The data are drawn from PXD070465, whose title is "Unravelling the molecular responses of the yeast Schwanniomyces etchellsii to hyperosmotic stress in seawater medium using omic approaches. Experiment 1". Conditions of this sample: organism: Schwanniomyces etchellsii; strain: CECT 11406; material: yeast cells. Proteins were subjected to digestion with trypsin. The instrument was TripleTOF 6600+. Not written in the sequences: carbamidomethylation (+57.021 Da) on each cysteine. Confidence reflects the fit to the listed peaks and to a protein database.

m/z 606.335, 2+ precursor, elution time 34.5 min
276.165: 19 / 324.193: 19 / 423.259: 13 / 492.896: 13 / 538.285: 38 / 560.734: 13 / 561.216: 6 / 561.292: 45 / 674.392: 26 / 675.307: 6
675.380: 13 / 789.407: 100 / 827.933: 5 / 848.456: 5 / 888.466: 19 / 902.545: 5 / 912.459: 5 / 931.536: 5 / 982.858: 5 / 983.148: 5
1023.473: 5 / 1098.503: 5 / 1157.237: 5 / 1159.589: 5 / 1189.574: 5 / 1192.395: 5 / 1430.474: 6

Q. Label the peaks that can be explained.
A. [(276.17, "y2"), (561.29, "y5"), (674.39, "y6"), (789.41, "y7"), (888.47, "y8"), (324.19, "b3"), (423.26, "b4"), (538.29, "b5")]

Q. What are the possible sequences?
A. (pyro)-QVLVDLGLDTR
ID confidence: almost certain

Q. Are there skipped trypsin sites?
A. Missed cleavages: none.

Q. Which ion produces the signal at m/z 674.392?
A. At m/z 674.392 the ion is y6, which denotes the last 6 residues (LGLDTR), charge 1+.